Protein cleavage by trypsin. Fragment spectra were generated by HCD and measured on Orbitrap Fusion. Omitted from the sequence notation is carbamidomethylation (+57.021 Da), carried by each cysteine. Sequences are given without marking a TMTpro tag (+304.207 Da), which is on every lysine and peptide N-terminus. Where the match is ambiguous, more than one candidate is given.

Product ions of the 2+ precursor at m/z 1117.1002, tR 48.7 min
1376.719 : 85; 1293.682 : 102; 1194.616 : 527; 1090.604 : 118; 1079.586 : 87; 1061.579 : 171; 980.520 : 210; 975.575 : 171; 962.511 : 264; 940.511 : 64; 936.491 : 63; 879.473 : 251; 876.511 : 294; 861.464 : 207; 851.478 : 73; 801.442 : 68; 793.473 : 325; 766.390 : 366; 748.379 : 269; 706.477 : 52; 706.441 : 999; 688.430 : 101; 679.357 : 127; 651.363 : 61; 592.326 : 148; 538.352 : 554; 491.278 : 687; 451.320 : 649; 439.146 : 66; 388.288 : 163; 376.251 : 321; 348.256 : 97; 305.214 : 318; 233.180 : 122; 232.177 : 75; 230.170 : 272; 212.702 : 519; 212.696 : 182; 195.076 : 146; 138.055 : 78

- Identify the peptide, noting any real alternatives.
  ADTSSLTVDVM[+15.9949]SPASK
How sure: secure, 99%

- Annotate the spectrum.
    305.214 whole tag
  348.256 a1
  376.251 b1
  451.320 y1
  491.278 b2
  538.352 y2
  592.326 b3
  651.363 a4
  679.357 b4
  688.430 y4-18
  706.441 y4
  748.379 b5-18
  766.390 b5
  793.473 y5
  851.478 a6
  861.464 b6-18
  876.511 y6-64
  879.473 b6
  940.511 y6
  962.511 b7-18
  975.575 y7-64
  980.520 b7
  1061.579 b8-18
  1079.586 b8
  1090.604 y8-64
  1194.616 b9
  1293.682 b10
  1376.719 b11-64

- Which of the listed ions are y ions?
  y1, y2, y4, y5 and y6.